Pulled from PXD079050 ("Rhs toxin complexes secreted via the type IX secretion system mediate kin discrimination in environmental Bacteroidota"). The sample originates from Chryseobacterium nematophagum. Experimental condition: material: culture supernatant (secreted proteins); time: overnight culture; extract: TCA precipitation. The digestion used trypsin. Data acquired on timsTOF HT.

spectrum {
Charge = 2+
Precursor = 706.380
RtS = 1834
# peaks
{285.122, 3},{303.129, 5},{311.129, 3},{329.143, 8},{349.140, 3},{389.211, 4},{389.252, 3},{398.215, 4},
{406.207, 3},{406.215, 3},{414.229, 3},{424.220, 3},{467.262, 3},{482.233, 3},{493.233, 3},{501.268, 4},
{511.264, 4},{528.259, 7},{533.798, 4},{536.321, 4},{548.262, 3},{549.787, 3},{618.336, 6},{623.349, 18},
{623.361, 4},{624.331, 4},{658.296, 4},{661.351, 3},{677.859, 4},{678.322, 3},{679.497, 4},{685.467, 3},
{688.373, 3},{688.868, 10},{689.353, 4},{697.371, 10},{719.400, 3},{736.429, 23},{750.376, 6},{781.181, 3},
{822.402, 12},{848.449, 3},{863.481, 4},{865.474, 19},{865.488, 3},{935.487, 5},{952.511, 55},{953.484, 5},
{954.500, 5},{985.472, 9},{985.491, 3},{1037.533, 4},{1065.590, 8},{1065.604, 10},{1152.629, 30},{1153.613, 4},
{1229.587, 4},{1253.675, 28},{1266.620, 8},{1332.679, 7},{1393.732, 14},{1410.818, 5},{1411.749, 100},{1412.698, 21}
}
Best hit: GTTSLSQ(deam)LSFNKK
Est. probability: 99%
Other possibilities: -
Calculated mass: 1410.7355 Da | Matched intensity: 58% | Cleavages seen: 10 of 12 | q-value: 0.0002 | Neutral mass: 1410.745 Da | Order not shown by the fragments: N11-K13
Explained peaks: precursor (1411.749), y8 (952.511), y10 (1152.629), y11 (1253.675), y6 (736.429), y7 (865.474), y5 (623.349), precursor-H2O 2+ (697.371), b4-H2O (329.143), y9 (1065.590), y11-H2O 2+ (618.336), y8-NH3 (935.487), y4 (536.321), y12 2+ (677.859), b7-H2O (658.296), y7-NH3 (848.449), y3 (389.252), y6-NH3 (719.400)